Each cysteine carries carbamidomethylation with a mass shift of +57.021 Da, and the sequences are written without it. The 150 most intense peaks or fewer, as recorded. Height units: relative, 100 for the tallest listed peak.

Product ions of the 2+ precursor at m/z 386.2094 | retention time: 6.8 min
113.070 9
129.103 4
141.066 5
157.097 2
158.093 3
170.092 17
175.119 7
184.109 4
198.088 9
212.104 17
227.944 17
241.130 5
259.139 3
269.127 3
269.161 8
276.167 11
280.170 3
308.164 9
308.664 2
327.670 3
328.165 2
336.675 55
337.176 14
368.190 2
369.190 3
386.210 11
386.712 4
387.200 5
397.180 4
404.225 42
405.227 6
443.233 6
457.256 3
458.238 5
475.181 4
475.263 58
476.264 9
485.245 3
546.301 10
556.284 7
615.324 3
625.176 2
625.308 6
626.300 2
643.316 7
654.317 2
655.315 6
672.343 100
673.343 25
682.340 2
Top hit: VGS[Dehydrated]AAQTR
Chance of being right: 90%
Modified residues: dehydration on S3
Molecular formula: C31H54N12O11
Calculated mass: 770.4035 Da
Bonds covered: 7 of 7
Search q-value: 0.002
Residues whose order the peaks leave open: none
Peak labels: 113.070 S[Dehydrated]A-CO internal, 129.103 a2, 141.066 S[Dehydrated]A internal, 157.097 b2, 158.093 y1-NH3, 175.119 y1, 198.088 GS[Dehydrated]A internal, 212.104 S[Dehydrated]AA internal, 259.139 y2-NH3, 269.127 GS[Dehydrated]AA internal, 276.167 y2, 308.164 y6 2+, 308.664 y6 2+ iso1, 327.670 y7-H2O 2+, 328.165 y7-NH3 2+, 336.675 y7 2+, 337.176 y7 2+ iso1, 368.190 b5, 386.210 precursor 2+, 386.712 precursor 2+ iso1, 404.225 y3, 405.227 y3 iso1, 457.256 y4-H2O, 458.238 y4-NH3, 475.263 y4, 476.264 y4 iso1, 546.301 y5, 615.324 y6, 655.315 y7-NH3, 672.343 y7, 673.343 y7 iso1

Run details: The study covers Mus musculus and Heterocephalus glaber. The sample: extract: in-gel tryptic digest. Digest: trypsin. Instrument and fragmentation method: Orbitrap Exploris 480, HCD.